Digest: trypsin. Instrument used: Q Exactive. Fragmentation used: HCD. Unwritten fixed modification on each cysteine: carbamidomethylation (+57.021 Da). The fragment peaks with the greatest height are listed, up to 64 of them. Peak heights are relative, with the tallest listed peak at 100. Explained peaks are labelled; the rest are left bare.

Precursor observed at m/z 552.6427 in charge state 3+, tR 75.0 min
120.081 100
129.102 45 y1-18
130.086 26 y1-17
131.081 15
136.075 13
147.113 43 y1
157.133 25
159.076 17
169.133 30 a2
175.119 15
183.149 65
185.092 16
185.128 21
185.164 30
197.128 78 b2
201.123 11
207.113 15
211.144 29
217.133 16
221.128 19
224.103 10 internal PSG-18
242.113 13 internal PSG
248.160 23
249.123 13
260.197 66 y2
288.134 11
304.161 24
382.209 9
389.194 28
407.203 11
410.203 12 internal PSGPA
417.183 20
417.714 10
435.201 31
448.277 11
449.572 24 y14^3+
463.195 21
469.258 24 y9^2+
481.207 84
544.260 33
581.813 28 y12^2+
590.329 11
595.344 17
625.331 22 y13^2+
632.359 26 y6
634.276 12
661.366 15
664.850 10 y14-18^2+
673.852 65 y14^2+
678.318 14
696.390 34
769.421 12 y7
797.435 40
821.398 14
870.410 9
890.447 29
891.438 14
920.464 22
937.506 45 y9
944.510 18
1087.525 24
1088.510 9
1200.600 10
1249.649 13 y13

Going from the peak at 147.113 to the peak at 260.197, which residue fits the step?
The step is 113.084; leucine or isoleucine (L/I) has residue mass 113.084 and matches it.

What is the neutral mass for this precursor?
1654.906 Da; that is (m/z − 1.00728) times 3.

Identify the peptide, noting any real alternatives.
VPLPSGPAPAHSLGDLK, 99%